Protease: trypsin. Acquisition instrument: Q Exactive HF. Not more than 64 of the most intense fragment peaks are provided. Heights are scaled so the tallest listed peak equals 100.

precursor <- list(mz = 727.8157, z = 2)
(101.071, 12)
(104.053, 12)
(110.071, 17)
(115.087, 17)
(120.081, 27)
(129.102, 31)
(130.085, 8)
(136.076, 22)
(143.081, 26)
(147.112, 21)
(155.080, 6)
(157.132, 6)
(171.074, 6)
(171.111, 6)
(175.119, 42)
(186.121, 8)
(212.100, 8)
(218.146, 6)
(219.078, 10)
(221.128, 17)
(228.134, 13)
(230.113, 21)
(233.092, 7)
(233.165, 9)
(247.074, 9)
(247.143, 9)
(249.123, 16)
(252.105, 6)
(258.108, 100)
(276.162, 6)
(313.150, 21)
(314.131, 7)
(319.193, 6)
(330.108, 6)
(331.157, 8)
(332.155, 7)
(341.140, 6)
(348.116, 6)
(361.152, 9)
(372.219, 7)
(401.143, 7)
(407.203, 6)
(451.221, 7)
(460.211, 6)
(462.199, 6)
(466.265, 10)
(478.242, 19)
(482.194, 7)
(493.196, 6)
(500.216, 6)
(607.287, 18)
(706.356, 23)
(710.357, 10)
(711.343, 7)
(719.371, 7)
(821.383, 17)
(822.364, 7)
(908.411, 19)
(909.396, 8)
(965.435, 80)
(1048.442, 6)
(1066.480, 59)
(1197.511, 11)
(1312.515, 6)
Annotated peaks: M immonium (104.053), a(2) (115.087), b(2) (143.081), y(1) (175.119), internal DM-CO (219.078), a(3) (230.113), internal DM (247.074), b(3) (258.108), y(2) (276.162), y(3) (407.203), y(4) (478.242), y(5) (607.287), y(6) (706.356), y(7) (821.383), y(8) (908.411), y(9) (965.435), y(10) (1066.480), y(11) (1197.511)
Match: AADMTGSN(deam)VEAMTR (confidence 99%)
Modified residues: deamidation on N8; Precursor mass error: -0.6 ppm; Matched intensity: 52%; Bonds covered: 12 of 13; Neutral mass: 1453.617 Da